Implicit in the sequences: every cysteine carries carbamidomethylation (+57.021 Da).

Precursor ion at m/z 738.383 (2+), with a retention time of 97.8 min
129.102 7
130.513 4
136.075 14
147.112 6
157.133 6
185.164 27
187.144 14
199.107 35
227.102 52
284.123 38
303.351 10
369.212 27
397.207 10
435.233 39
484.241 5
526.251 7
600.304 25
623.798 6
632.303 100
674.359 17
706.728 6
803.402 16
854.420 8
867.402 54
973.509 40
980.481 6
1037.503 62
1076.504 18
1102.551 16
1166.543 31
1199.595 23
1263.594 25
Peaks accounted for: y3 435.233 | y7 867.402 | y8 980.481 | y9 1037.503 | y10 1166.543 | y11 1263.594 | y11++ 632.303 | y6-CH4SO 674.359 | y7-CH4SO 803.402 | y9-CH4SO 973.509 | y10-CH4SO 1102.551 | y11-CH4SO 1199.595 | y11-CH4SO++ 600.304 | a2 185.164 | internal PE-CO 199.107 | internal PE 227.102 | internal PEG 284.123 | internal PEGI 397.207 | internal PEGIE 526.251 | Y immonium 136.075
Plausible peptides:
1. LVPEGIEGM[Oxidation]VPYR (very high)
Elemental formula: C66H106N16O20S
Matched intensity: 85%
Bonds covered: 6 of 12
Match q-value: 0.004
Protein match: Inosine-5'-monophosphate dehydrogenase (guaB, B9L902)
Protein positions: 408-420
Measured neutral mass: 1474.751 Da
Order not fixed by the main ion series: L1-V2, E7-V10, P11-R13

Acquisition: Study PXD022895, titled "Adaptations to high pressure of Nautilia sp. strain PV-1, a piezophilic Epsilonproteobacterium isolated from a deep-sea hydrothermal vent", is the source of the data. The sample material stems from Nautilia sp. PV-1. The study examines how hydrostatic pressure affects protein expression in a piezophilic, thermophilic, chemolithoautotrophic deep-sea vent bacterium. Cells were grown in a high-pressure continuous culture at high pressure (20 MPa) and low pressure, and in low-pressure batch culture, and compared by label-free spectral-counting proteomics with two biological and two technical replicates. Recorded for this sample: strain: PV-1; material: cells; genome: NZ_CP026530. The proteins were cleaved with trypsin. Source instrument: Q Exactive HF.